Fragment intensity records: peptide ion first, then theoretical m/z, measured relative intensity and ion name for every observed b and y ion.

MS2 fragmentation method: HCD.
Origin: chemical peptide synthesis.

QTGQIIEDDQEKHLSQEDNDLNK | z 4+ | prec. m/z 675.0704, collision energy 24
{147.113, 4} = y1+; {230.114, 11} = b2+; {261.156, 6} = y2+; {287.135, 22} = b3+; {374.240, 9} = y3+; {415.194, 5} = b4+; {480.907, 2} = y12+++; {488.223, 3} = y8++;
{489.267, 1} = y4+; {508.243, 1} = b13+++; {528.278, 9} = b5+; {531.739, 3} = y9++; {545.937, 1} = b14+++; {566.608, 3} = y14+++; {574.948, 2} = b15+++; {588.281, 3} = y10++;
{603.310, 7} = y5+; {604.950, 9} = y15+++; {641.362, 2} = b6+; {643.292, 14} = y16+++; {656.810, 3} = y11++; {686.307, 56} = y17+++; {693.331, 3} = b12++; {698.991, 1} = b18+++;
{718.337, 16} = y6+; {720.857, 4} = y12++; {724.001, 100} = y18+++; {761.696, 54} = y19+++; {775.347, 1} = b20+++; {785.379, 4} = y13++; {804.382, 3} = y20+++; {823.389, 26} = y21+++;
{847.379, 7} = y7+; {849.408, 3} = y14++; {851.056, 2} = b22+++; {857.072, 10} = y22+++; {906.922, 4} = y15++; {964.435, 10} = y16++; {975.438, 3} = y8+; {1028.956, 15} = y17++;
{1062.470, 6} = y9+; {1085.498, 5} = y18++; {1142.040, 2} = y19++; {1162.517, 1} = b20++

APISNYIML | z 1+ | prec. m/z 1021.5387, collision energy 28
{169.097, 8} = b2+; {263.142, 5} = y2+; {282.181, 9} = b3+; {369.213, 9} = b4+; {376.226, 4} = y3+; {483.256, 27} = b5+; {646.320, 100} = b6+; {653.333, 3} = y5+;
{740.365, 2} = y6+; {759.404, 68} = b7+; {890.444, 26} = b8+; {950.502, 5} = y8+

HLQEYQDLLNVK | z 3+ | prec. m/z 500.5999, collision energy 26
{147.113, 6} = y1+; {237.158, 1} = y4++; {246.181, 6} = y2+; {251.150, 12} = b2+; {254.629, 3} = b4++; {293.700, 3} = y5++; {336.161, 7} = b5++; {351.213, 1} = y6++;
{360.224, 15} = y3+; {379.209, 12} = b3+; {400.190, 3} = b6++; {415.243, 2} = y7++; {457.704, 4} = b7++; {473.308, 40} = y4+; {496.774, 2} = y8++; {508.251, 100} = b4+;
{514.246, 1} = b8++; {561.295, 1} = y9++; {586.392, 22} = y5+; {625.325, 1} = y10++; {671.315, 37} = b5+; {677.344, 1} = b11++; {701.419, 75} = y6+; {799.373, 4} = b6+;
{829.478, 20} = y7+; {914.400, 15} = b7+; {992.541, 1} = y8+; {1027.484, 3} = b8+

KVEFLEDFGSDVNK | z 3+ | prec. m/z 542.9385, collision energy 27
{131.081, 1} = y2++; {147.113, 3} = y1+; {228.171, 2} = b2+; {238.129, 1} = y4++; {261.156, 14} = y2+; {281.645, 3} = y5++; {309.186, 2} = b5++; {310.156, 3} = y6++;
{357.213, 10} = b3+; {360.224, 8} = y3+; {373.708, 3} = b6++; {383.690, 16} = y7++; {431.221, 2} = b7++; {441.204, 2} = y8++; {475.251, 11} = y4+; {504.282, 23} = b4+;
{504.755, 1} = b8++; {505.725, 1} = y9++; {533.266, 1} = b9++; {562.283, 23} = y5+; {576.782, 1} = b10++; {617.366, 36} = b5+; {619.305, 100} = y6+; {635.801, 1} = y11++;
{746.408, 13} = b6+; {766.373, 18} = y7+; {861.435, 56} = b7+; {881.400, 16} = y8+; {1008.504, 2} = b8+; {1010.443, 3} = y9+; {1065.525, 1} = b9+; {1123.527, 1} = y10+;
{1267.584, 1} = b11+

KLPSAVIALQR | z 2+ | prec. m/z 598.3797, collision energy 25
{175.119, 2} = y1+; {242.186, 24} = b2+; {303.178, 1} = y2+; {416.262, 2} = y3+; {477.790, 85} = y9++; {487.299, 5} = y4+; {497.308, 1} = b5+; {534.332, 18} = y10++;
{596.377, 2} = b6+; {600.383, 10} = y5+; {699.451, 6} = y6+; {709.461, 2} = b7+; {770.488, 5} = y7+; {857.520, 7} = y8+; {954.573, 100} = y9+; {1067.657, 8} = y10+

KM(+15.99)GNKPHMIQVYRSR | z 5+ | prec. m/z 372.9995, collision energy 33
{175.119, 100} = y1+; {209.630, 3} = y3++; {262.151, 16} = y2+; {270.152, 2} = y6+++; {270.474, 2} = b7+++; {276.138, 3} = b2+; {291.161, 20} = y4++; {314.155, 2} = b8+++;
{333.159, 3} = b3+; {340.696, 60} = y5++; {397.213, 46} = y9+++; {404.725, 92} = y6++; {429.564, 14} = y10+++; {461.267, 65} = y7++; {470.728, 4} = b8++; {472.263, 3} = y11+++;
{526.787, 49} = y8++; {581.315, 6} = y4+; {595.317, 24} = y9++; {643.843, 13} = y10++; {680.384, 3} = y5+